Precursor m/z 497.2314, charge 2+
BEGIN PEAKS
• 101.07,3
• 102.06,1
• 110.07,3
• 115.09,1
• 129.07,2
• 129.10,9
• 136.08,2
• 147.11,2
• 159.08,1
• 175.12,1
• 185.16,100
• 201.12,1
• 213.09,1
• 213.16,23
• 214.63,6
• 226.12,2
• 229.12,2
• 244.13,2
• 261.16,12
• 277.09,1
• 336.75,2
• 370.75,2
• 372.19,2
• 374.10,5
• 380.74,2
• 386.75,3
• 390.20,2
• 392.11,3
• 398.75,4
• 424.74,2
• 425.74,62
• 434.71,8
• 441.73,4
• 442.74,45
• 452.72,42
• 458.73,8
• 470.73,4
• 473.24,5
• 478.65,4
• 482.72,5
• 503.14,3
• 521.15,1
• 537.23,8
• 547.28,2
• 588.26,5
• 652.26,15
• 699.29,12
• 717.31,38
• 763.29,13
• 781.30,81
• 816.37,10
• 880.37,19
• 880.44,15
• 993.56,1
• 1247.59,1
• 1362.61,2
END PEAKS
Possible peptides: {"LVEDM[Oxidation]ENK": "confident"}
Precursor mass error: -0.2 ppm; Matched intensity: 58%; Bond coverage: 7 of 7; Protein: F-actin-capping protein subunit beta (CAPZB, P47756); Taxon: Homo sapiens; Order not shown by the fragments: none
Peak identities: 102.06 immonium E | 129.10 y1-H2O | 147.11 y1 | 185.16 a2 | 201.12 internal-VE-CO | 213.16 b2 | 229.12 internal-VE | 244.13 y2-NH3 | 261.16 y2 | 277.09 internal-M[Oxidation]E | 372.19 y3-H2O | 374.10 internal-EDM[Oxidation]-H2O | 390.20 y3 | 392.11 internal-EDM[Oxidation] | 473.24 y4-CH4SO | 521.15 internal-EDM[Oxidation]E | 537.23 y4 | 588.26 y5-CH4SO | 652.26 y5 | 717.31 y6-CH4SO | 763.29 y6-H2O | 781.30 y6 | 816.37 y7-CH4SO | 880.37 y7

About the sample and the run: Taxon: Homo sapiens. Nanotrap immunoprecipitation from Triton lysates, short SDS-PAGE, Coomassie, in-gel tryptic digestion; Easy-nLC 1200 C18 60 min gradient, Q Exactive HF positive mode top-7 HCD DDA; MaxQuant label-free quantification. Sample conditions: strain: HEK293; material: cell lysate pull-down (bound fraction); extract: nanotrap immunoprecipitation. Digestion of the proteins employed trypsin. What were the spectra measured on? Q Exactive HF. Processing: isotope clusters collapsed and converted to charge 1; other peaks left as measured.